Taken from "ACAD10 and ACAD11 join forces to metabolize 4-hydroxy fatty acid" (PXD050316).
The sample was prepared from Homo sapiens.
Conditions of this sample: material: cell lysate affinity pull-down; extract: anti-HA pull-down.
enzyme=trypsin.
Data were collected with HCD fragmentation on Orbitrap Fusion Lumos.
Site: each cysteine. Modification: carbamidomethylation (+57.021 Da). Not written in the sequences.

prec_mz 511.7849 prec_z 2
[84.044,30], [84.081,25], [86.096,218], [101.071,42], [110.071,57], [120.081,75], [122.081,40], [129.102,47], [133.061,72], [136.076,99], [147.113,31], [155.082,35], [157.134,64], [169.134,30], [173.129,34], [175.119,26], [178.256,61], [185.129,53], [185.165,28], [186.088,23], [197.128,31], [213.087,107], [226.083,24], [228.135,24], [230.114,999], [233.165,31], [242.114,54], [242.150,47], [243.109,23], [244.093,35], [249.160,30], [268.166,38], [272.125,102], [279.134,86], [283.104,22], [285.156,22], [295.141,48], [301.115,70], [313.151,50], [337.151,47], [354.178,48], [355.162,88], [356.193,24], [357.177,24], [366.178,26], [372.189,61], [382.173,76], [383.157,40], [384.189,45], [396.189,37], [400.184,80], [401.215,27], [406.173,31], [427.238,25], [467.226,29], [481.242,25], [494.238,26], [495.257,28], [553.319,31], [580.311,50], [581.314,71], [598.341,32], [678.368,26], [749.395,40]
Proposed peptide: unknown